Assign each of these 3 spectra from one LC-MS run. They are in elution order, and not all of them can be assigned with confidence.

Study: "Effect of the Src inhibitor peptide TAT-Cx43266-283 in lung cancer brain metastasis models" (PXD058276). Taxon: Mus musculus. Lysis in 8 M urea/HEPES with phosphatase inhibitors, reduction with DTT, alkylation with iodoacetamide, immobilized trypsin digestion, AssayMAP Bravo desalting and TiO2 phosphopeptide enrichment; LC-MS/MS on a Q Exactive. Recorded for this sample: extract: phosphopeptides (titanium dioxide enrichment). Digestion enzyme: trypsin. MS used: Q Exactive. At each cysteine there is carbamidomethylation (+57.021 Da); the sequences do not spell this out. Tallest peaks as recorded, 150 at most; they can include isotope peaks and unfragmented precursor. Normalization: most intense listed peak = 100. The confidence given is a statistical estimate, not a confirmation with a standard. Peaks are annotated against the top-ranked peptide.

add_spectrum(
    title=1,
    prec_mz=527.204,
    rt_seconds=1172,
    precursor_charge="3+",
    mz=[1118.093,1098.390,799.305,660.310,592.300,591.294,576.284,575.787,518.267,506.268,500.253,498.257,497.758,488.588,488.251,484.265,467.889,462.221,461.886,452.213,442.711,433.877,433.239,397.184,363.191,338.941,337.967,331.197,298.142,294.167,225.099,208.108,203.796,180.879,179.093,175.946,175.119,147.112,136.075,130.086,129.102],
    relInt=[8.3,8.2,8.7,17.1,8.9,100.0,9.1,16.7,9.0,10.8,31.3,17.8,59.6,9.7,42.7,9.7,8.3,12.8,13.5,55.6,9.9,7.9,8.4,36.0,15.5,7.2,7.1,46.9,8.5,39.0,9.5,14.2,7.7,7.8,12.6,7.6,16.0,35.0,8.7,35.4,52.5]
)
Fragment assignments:
y1+	175.119
b2+	294.167
b3-H2O+	363.191
b4-H2O+	500.253
b4+	518.267
y5+	591.294
y5+ isotope	592.300
y6-H3PO4+	660.310
Peptide: RHSHS(ph)HS(ph)PMSTR (50%) or RHS(ph)HSHS(ph)PMSTR (40%)
Too few site-determining ions to place the modification firmly.

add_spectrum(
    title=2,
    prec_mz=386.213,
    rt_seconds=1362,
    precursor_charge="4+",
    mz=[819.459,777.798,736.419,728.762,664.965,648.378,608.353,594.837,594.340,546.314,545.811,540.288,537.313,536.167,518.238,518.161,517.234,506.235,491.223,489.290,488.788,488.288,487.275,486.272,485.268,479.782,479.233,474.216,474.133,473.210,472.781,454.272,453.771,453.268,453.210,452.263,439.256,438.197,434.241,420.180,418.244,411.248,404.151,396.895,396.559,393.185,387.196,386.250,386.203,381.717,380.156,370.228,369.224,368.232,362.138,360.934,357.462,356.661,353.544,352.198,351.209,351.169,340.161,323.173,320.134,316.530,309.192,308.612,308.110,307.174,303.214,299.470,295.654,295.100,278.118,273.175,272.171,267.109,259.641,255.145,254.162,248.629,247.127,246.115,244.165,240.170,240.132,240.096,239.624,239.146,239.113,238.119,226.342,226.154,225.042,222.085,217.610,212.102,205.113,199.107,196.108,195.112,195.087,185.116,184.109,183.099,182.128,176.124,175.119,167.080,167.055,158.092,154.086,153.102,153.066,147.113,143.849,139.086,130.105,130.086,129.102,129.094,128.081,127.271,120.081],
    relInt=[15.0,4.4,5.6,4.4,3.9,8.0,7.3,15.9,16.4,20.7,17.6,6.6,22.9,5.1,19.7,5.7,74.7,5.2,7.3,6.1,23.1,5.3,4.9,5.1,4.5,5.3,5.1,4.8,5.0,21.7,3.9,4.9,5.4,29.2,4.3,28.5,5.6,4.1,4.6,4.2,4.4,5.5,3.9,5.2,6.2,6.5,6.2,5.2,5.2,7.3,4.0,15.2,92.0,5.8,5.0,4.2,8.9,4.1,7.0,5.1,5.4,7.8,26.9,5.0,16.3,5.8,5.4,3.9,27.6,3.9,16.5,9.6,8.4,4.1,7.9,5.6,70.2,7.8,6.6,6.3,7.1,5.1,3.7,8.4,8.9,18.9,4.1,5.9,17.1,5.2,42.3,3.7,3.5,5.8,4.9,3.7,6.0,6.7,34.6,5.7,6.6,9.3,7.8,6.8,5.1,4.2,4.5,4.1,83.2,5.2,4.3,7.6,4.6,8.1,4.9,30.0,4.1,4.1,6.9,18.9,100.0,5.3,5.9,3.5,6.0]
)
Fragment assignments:
b2++	129.102
y1-NH3+	158.092
y1+	175.119
y1+ isotope	176.124
internal PN-CO	184.109
y3++	185.116
internal PP	195.112
internal PN	212.102
internal KP	226.154
b2-NH3+	240.170
y2-H2O+	254.162
y2-NH3+	255.145
y4-NH3++	267.109
y2+	272.171
y2+ isotope	273.175
y3-NH3+	352.198
y3+	369.224
y3+ isotope	370.228
y4-H3PO4+	452.263
y8-H3PO4++	453.268
y8-H3PO4++ isotope	453.771
y8-H3PO4++ 2nd isotope	454.272
b9-NH3++	488.288
y9-H3PO4++	488.788
y9-H3PO4++ isotope	489.290
internal PNATR	540.288
y10-H3PO4++	545.811
y10-H3PO4++ isotope	546.314
y11-H3PO4++	594.340
y11-H3PO4++ isotope	594.837
y6-H3PO4+	648.378
Peptide: KKPNATRPVT(ph)PPR (95%)
Intensity explained: 44%

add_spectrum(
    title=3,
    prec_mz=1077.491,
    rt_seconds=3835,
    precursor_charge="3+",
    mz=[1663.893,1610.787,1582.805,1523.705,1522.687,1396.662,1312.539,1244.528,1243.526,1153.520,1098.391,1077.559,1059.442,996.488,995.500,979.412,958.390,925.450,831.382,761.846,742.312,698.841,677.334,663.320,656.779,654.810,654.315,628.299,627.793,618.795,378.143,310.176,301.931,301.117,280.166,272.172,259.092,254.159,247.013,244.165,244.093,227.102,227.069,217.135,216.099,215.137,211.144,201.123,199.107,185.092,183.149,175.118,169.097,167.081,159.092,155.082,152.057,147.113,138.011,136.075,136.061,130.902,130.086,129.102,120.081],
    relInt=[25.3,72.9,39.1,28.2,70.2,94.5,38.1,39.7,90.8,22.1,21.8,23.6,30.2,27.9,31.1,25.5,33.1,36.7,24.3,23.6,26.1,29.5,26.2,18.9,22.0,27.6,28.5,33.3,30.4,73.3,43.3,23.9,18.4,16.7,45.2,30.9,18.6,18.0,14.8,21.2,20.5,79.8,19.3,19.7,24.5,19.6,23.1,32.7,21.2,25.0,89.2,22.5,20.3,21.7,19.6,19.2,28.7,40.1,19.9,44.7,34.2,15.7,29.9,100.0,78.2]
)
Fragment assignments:
imm. F	120.081
y1-H2O+	129.102
y1-NH3+	130.086
imm. Y	136.075
y1+	147.113
internal PS-H2O	167.081
internal PL-CO	183.149
internal PS	185.092
internal TP	199.107
internal PL	211.144
internal LT	215.137
internal NT	216.099
internal PE	227.102
internal EN	244.093
b2+	254.159
y2+	310.176
internal PLS(ph)	378.143
b11-H2O++	618.795
b11++	627.793
b11++ isotope	628.299
b12-H2O++	654.315
y12-H3PO4++	656.779
b12++	663.320
b5+	677.334
b13++	698.841
y6+	742.312
y14-H3PO4++	761.846
b7+	925.450
y8+	958.390
y9+	1059.442
b10+	1153.520
y11+	1243.526
y11+ isotope	1244.528
y12-H3PO4+	1312.539
b13+	1396.662
y14-H3PO4+	1522.687
a15+	1582.805
b15+	1610.787
Peptide: RPEFFTFGGNTAALTPLS(ph)PSTSENCSAYK (98%)
Intensity explained: 71%